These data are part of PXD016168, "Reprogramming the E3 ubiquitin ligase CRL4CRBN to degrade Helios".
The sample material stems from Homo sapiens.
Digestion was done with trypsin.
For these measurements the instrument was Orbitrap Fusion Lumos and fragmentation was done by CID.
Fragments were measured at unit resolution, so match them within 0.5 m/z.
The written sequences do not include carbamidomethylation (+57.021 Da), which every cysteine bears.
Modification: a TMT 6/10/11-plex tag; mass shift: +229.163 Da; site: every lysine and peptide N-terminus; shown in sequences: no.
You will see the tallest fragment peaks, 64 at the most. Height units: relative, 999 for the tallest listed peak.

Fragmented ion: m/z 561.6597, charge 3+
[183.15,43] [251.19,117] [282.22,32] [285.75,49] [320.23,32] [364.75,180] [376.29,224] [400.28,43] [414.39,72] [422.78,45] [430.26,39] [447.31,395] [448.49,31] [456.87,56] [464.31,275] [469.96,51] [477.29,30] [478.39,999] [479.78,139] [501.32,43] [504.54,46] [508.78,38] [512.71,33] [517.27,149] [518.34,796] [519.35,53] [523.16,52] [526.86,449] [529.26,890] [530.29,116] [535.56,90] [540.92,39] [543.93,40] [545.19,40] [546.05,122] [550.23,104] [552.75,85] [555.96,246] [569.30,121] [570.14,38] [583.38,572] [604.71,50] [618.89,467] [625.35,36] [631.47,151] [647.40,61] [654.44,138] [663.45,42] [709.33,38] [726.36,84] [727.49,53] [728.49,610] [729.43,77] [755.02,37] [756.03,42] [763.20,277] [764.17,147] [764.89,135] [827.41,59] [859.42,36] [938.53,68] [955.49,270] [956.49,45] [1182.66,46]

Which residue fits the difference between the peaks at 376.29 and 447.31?
Subtraction gives 71.02, which matches the residue mass of alanine (A) (71.04).

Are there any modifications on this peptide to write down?
No, nothing to report.

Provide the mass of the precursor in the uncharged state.
1681.957 Da = 3 × (m/z − 1.00728).

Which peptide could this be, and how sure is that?
1) RDYYQPLAAK, very strong, 99%

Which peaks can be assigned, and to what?
m/z 376.29: y1 +K
m/z 447.31: y2 +A
m/z 518.34: y3 +A
m/z 631.47: y4 +L
m/z 728.49: y5 +P
m/z 364.75: y5 2+
m/z 1182.66: y8 +YYQ
m/z 251.19: b2 2+ +RD
m/z 827.41: b4 +YY
m/z 414.39: b4 2+
m/z 955.49: b5 +Q
m/z 478.39: b5 2+
m/z 526.86: b6 2+ +P
m/z 583.38: b7 2+ +L
m/z 618.89: b8 2+ +A
m/z 654.44: b9 2+ +A
m/z 430.26: y2-NH3
m/z 647.40: b3-NH3
m/z 555.96: precursor-H2O 3+
m/z 448.49: y2 isotope
m/z 519.35: y3 isotope
m/z 729.43: y5 isotope
m/z 956.49: b5 isotope

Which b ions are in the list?
b2, b4, b5, b6, b7, b8 and b9.

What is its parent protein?
GEM-interacting protein (GMIP, Q9P107), residues 175 to 184.

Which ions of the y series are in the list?
y1, y2, y3, y4, y5 and y8.